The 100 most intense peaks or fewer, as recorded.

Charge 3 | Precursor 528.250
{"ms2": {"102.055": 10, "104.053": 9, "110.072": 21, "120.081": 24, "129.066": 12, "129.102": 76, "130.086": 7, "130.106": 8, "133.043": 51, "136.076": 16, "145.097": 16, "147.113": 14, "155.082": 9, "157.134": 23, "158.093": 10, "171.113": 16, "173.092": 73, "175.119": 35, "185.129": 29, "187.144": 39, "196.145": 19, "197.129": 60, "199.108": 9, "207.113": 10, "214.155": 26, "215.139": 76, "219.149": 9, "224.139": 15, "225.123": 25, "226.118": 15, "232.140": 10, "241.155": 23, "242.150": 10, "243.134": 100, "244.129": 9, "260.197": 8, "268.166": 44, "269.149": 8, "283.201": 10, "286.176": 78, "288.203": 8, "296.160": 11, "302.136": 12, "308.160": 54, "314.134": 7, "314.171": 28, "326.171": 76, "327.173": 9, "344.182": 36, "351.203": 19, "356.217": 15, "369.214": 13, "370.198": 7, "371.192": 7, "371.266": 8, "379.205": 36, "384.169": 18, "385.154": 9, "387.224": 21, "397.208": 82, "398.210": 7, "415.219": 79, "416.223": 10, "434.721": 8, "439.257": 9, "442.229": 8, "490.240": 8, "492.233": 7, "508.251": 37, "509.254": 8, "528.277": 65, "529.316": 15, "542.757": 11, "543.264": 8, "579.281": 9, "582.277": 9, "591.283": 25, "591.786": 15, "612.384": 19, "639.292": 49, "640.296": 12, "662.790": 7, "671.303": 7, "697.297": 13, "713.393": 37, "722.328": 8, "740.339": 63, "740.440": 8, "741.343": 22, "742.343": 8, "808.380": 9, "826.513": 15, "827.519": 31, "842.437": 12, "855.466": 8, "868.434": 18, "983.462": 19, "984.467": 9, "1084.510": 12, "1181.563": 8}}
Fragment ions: 102.055: imm E | 104.053: imm M | 120.081: imm F | 133.043: imm C(cam) | 158.093: y_1-NH3 | 175.119: y_1 | 214.155: a_2 | 224.139: b_2-H2O | 225.123: b_2-NH3 | 232.140: y_2 | 242.150: b_2 | 314.134: int. PTD | 379.205: y_3 | 384.169: b_3-H2O | 385.154: b_3-NH3 | 434.721: y_7++ | 442.229: int. PTDK | 490.240: y_4-H2O | 492.233: y_8++ | 508.251: y_4 | 509.254: y_4 isotope | 542.757: y_9++ | 543.264: y_9++ isotope | 591.283: y_10++ | 591.786: y_10++ isotope | 639.292: y_5 | 640.296: y_5 isotope | 662.790: y_11-NH3++ | 671.303: y_11++ | 697.297: b_6-H2O | 722.328: y_6-H2O | 740.339: y_6 | 741.343: y_6 isotope | 742.343: y_6 2nd isotope | 868.434: y_7 | 983.462: y_8 | 984.467: y_8 isotope | 1084.510: y_9 | 1181.563: y_10
First choice: QLC[+57.0215]PTDKTMEFGR
Certainty: very strong
PTMs: carbamidomethylation on C3; Calculated mass: 1581.7279 Da; Explained intensity: 30%; Backbone bonds with an ion: 11 of 12; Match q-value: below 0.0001; Neutral mass: 1581.728 Da; Order taken from the database: Q1-L2

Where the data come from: The sample: material: SDS-PAGE gel band of immunoprecipitate; treatment: immunoprecipitation with monoclonal antibody; extract: antibody pull-down, in-gel digest. The peptides come from proteins digested with trypsin. Fragmented by HCD.